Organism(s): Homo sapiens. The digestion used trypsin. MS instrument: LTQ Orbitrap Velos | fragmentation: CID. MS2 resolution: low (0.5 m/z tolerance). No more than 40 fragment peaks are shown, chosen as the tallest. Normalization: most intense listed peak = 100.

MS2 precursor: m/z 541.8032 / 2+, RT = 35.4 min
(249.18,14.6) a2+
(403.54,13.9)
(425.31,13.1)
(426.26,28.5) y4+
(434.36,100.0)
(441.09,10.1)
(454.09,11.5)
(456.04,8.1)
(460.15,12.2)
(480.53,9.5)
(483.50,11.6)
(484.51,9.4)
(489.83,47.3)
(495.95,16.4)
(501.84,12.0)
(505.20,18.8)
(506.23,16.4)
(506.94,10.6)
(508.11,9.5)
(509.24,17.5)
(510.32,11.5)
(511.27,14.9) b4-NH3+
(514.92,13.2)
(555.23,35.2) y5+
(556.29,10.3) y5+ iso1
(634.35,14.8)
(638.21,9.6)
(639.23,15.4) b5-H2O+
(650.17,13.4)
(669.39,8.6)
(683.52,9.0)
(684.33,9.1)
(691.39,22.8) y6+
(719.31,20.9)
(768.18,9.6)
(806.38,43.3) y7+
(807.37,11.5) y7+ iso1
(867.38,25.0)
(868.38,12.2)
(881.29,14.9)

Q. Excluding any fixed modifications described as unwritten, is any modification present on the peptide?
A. Yes, as follows: a heavy SILAC label on K4 and a heavy SILAC label on R9.

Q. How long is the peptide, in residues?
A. Residues: 9.

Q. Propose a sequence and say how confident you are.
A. YLDK[+8.0142]ELAGR[+10.0083]
Confidence: confident, 99%
Alternative assignments: none

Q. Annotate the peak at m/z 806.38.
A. For m/z 806.38, the assignment is y7+: the last 7 residues (DKELAGR), charge 1+.

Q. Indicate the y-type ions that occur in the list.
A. y4, y5, y6 and y7.